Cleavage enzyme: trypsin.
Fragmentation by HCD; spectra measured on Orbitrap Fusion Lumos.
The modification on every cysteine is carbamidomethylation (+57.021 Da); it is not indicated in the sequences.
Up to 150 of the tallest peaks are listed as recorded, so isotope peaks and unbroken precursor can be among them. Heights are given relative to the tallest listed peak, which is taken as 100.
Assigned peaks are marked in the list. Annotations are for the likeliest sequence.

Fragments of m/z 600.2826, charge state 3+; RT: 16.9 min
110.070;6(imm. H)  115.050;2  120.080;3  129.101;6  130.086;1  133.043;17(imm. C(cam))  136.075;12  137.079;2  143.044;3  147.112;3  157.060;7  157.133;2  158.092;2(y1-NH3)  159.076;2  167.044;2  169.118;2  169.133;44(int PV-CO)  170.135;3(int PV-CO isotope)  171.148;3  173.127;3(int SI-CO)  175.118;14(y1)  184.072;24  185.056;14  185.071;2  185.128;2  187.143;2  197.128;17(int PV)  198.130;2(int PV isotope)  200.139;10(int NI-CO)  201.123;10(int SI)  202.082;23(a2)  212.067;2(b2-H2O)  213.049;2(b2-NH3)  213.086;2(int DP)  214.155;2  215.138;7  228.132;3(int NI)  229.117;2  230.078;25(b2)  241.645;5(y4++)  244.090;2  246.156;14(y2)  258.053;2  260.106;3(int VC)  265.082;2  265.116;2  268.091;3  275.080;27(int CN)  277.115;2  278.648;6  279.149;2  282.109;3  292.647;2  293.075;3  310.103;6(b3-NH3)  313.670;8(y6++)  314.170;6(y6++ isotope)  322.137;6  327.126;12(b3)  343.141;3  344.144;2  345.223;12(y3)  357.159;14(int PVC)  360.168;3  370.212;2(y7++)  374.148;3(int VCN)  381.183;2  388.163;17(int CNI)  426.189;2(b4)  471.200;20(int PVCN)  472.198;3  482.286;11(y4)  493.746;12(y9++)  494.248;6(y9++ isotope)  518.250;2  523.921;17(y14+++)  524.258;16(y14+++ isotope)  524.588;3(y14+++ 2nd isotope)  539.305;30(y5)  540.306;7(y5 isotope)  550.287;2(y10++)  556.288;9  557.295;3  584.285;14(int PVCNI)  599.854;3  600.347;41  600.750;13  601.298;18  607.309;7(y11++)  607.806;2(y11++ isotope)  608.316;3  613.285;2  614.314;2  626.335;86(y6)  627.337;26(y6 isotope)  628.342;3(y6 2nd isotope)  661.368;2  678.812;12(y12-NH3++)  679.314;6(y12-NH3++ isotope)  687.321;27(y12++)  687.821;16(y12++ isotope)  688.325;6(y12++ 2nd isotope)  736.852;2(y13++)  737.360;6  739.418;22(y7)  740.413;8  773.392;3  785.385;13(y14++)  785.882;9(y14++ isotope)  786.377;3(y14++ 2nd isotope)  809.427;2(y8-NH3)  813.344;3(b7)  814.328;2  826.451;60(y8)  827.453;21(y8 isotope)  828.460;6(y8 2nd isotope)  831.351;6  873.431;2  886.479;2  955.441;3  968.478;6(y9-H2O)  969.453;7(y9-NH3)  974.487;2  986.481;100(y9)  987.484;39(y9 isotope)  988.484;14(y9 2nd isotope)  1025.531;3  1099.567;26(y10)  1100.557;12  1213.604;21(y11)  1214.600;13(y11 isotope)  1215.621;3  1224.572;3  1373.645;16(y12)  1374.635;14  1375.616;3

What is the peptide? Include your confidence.
NDPVCNICSISGHVAR (prob. 0.99)